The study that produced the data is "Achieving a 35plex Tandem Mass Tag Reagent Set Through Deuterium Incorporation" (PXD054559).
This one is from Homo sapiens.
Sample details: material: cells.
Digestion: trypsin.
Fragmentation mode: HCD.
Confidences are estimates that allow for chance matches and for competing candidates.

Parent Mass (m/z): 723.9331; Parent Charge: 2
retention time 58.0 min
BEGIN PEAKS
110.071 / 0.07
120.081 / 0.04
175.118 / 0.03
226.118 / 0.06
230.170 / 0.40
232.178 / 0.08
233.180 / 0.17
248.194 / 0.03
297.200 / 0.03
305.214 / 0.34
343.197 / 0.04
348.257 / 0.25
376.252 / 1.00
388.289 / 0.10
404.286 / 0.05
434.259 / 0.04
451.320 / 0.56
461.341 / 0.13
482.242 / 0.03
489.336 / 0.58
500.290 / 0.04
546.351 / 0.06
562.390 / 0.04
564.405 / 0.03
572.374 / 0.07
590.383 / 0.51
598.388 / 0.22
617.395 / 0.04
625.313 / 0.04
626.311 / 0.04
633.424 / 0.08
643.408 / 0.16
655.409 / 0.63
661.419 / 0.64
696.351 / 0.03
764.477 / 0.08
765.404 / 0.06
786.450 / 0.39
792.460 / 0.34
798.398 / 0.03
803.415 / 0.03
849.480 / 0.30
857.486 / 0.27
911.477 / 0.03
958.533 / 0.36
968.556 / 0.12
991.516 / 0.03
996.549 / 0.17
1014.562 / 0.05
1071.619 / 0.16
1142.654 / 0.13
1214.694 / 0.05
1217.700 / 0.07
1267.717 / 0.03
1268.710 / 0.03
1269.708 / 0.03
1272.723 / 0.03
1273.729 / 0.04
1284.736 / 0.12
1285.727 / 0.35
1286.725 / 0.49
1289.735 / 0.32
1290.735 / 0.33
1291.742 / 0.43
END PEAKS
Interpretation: [TMTpro]-AITAMGFK[TMTpro]
Estimated confidence: 0.99
Modifications: a TMTpro tag on the N-terminus and a TMTpro tag on K8
Elemental formula: C54[13C]14H113N11[15N]4O16S
Calculated mass: 1445.8562 Da
Cleavages seen: 7 of 7
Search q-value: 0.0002
Source protein: Probable ATP-dependent RNA helicase DDX27 (DDX27, Q96GQ7)
Protein positions: 201-208
Protein's organism: Homo sapiens
Precursor neutral mass: 1445.852 Da
Order taken from the database: none
Peak labels: y_1 451.320, y_2 598.388, y_3 655.409, y_4 786.450, y_5 857.486, y_6 958.533, y_7 1071.619, b_1 376.252, b_2 489.336, b_3 590.383, b_4 661.419, b_5 792.460, b_6 849.480, b_7 996.549, b_3-H2O 572.374, b_4-H2O 643.408, a_1 348.257, a_2 461.341, a_3 562.390, a_4 633.424, a_7 968.556, imm(F) 120.081, whole tag 305.214